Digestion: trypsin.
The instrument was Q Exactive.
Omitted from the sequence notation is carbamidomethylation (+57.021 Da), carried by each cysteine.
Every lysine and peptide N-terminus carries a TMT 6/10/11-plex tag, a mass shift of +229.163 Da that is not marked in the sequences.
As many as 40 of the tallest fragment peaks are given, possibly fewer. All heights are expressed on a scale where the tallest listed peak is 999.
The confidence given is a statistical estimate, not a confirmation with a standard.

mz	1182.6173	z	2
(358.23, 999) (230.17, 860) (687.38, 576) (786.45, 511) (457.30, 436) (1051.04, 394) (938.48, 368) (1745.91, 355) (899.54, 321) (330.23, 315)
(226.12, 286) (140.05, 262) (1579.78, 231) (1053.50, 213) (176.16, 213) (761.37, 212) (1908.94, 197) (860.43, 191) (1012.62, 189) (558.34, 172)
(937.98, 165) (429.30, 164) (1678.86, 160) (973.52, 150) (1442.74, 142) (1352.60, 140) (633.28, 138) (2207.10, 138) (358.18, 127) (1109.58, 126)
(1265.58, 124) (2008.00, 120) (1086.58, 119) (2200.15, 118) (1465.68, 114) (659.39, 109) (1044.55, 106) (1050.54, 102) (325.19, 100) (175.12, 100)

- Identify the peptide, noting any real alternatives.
  QVTEVIISPDRYDEPQVF [near certain]

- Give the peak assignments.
  226.12  PQ internal
230.17  cleaved tag
325.19  PQV internal
330.23  a1
358.23  b1
429.30  a2
457.30  b2
558.34  b3
633.28  y10²⁺
659.39  a4
687.38  b4
786.45  b5
899.54  b6
937.98  b14²⁺
938.48  b14²⁺+i
1012.62  b7
1050.54  b16²⁺
1053.50  y8
1265.58  y10
1352.60  y11
1465.68  y12
1745.91  b13